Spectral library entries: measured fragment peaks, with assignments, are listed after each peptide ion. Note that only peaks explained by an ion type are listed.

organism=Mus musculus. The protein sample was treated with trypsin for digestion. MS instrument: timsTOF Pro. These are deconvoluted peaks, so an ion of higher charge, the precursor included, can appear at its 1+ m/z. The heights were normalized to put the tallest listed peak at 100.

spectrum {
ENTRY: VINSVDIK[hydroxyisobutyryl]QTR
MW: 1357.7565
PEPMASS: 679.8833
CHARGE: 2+
[185.164,1] [a2]
[213.156,2] [b2]
[276.165,2] [y2]
[301.149,2] [internal-NSV]
[327.200,5] [b3]
[386.236,1] [a4]
[396.224,5] [b4-H2O]
[404.221,9] [y3]
[414.233,10] [b4]
[485.304,5] [a5]
[513.299,8] [b5]
[618.355,27] [y4]
[724.384,1] [b7-NH3]
[731.440,13] [y5]
[741.415,7] [b7]
[846.464,78] [y6]
[945.533,25] [y7]
[955.550,3] [b8]
[1014.554,1] [y8-H2O]
[1032.564,24] [y8]
[1083.612,2] [b9]
[1146.608,92] [y9]
[1241.681,3] [y10-H2O]
[1259.692,11] [y10]
[1358.759,100] [precursor]
}
Est. probability: 90%